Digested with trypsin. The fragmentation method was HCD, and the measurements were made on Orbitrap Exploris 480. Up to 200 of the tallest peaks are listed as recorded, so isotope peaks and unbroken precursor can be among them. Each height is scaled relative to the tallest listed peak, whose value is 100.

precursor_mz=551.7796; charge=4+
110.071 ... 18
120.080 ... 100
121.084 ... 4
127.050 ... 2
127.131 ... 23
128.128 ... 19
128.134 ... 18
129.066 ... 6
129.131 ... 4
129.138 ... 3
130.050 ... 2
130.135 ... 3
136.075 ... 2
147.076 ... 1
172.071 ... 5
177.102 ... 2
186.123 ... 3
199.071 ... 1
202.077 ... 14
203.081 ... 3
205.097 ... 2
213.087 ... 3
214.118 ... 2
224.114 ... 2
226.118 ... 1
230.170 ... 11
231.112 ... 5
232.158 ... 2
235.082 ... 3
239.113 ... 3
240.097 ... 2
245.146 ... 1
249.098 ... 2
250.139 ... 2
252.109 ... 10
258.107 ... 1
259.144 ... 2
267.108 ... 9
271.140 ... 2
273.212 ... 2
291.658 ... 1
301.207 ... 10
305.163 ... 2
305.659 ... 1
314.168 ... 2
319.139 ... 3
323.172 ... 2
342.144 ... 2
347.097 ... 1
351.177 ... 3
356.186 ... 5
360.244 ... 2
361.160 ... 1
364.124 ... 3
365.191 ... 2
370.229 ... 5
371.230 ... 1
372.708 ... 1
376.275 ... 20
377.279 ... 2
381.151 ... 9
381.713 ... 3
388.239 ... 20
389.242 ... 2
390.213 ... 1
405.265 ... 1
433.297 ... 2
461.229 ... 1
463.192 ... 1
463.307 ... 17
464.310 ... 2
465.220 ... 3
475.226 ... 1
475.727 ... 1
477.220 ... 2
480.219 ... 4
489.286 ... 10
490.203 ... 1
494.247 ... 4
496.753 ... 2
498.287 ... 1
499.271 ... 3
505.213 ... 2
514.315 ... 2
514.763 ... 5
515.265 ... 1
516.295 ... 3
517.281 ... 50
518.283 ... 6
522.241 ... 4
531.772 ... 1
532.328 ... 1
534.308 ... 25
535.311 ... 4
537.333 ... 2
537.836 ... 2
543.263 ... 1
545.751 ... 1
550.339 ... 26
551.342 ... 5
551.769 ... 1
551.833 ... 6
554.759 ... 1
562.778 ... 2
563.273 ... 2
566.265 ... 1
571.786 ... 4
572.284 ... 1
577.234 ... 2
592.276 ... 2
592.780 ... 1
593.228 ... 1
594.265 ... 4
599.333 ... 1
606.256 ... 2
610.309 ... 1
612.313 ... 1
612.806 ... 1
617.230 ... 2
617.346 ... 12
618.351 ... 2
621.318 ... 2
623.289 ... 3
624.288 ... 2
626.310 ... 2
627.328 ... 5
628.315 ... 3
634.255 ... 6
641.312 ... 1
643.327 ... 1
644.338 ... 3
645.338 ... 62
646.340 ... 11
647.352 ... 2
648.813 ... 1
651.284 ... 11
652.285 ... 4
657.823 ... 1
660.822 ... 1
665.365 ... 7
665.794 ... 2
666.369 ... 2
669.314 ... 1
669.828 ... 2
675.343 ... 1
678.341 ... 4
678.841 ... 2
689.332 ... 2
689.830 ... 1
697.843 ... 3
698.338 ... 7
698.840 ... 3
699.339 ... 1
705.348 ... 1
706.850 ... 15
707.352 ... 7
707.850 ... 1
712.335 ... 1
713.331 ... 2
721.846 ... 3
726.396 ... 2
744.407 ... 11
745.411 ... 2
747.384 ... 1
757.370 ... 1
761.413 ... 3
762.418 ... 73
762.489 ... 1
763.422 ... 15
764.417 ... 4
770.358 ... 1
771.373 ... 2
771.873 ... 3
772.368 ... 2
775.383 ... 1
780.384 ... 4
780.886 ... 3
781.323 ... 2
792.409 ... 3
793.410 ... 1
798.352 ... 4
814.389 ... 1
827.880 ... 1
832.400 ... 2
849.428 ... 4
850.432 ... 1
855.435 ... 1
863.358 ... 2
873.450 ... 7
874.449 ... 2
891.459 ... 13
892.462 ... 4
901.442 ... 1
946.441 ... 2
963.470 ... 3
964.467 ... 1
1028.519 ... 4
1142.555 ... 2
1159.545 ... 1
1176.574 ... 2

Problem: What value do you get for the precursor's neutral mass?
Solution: 2203.089 Da, i.e. (m/z − 1.00728) × 4.

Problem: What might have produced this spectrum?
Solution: [TMT6plex]-ASEQFGNVNHEPDSSK[TMT6plex]
Assignment confidence: 0.99
Close rivals: nothing close

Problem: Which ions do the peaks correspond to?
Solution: 376.275: y_1; 463.307: y_2; 232.158: y_2(2+); 665.365: y_4; 762.418: y_5; 381.713: y_5(2+); 891.459: y_6; 1028.519: y_7; 514.763: y_7(2+); 1142.555: y_8; 571.786: y_8(2+); 621.318: y_9(2+); 678.341: y_10(2+); 706.850: y_11(2+); 780.384: y_12(2+); 563.273: y_13(3+); 301.207: b_1; 388.239: b_2; 517.281: b_3; 645.338: b_4; 792.409: b_5; 849.428: b_6; 963.470: b_7; 1176.574: b_9; 721.846: b_11(2+); 827.880: b_13(2+); 532.328: y_3-H2O; 647.352: y_4-H2O; 744.407: y_5-H2O; 372.708: y_5-H2O(2+); 873.450: y_6-H2O; 562.778: y_8-H2O(2+); 612.313: y_9-H2O(2+); 612.806: y_9-NH3(2+); 669.828: y_10-NH3(2+); 697.843: y_11-H2O(2+); 698.338: y_11-NH3(2+); 771.373: y_12-H2O(2+); 771.873: y_12-NH3(2+); 370.229: b_2-H2O; 499.271: b_3-H2O; 627.328: b_4-H2O; 628.315: b_4-NH3; 775.383: b_5-NH3; 832.400: b_6-NH3; 946.441: b_7-NH3; 1159.545: b_9-NH3; 648.813: b_10-NH3(2+); 713.331: b_11-NH3(2+); 273.212: a_1; 360.244: a_2; 489.286: a_3; 617.346: a_4; 764.417: a_5; 172.071: internal GN; 177.102: internal FG-CO; 186.123: internal NV-CO; 205.097: internal FG; 213.087: internal PD; 214.118: internal NV; 224.114: internal NH-CO; 239.113: internal HE-CO; 240.097: internal EQ-H2O; 249.098: internal HE-H2O; 252.109: internal NH; 258.107: internal EQ; 267.108: internal HE; 271.140: internal GNV; 319.139: internal FGN; 351.177: internal VNH; 381.151: internal NHE; 465.220: internal NVNH; 480.219: internal VNHE; 110.071: H immonium; 120.080: F immonium; 230.170: whole tag; 127.131: tag reporter; 128.128: tag reporter; 128.134: tag reporter; 129.131: tag reporter; 129.138: tag reporter; 130.135: tag reporter; 121.084: F immonium iso1; 371.230: b_2-H2O iso1; 377.279: y_1 iso1; 389.242: b_2 iso1; 464.310: y_2 iso1; 515.265: y_7(2+) iso1; 518.283: b_3 iso1; 572.284: y_8(2+) iso1; 618.351: a_4 iso1; 646.340: b_4 iso1; 666.369: y_4 iso1; 678.841: y_10(2+) iso1; 698.840: y_11-NH3(2+) iso1; 699.339: y_11-NH3(2+) iso2; 707.352: y_11(2+) iso1; 707.850: y_11(2+) iso2; 745.411: y_5-H2O iso1; 763.422: y_5 iso1; 772.368: y_12-NH3(2+) iso1; 780.886: y_12(2+) iso1; 793.410: b_5 iso1; 850.432: b_6 iso1; 874.449: y_6-H2O iso1; 892.462: y_6 iso1; 964.467: b_7 iso1

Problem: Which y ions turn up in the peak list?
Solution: y1, y2, y4, y5, y6, y7, y8, y9, y10, y11, y12 and y13.

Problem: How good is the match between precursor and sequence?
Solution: m/z calculated: 551.7801. Resulting error: -0.8 ppm.

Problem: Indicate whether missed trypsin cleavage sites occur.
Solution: No site was missed.

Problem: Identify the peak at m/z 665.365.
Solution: For m/z 665.365, the assignment is y_4: the last 4 residues (DSSK), charge 1+.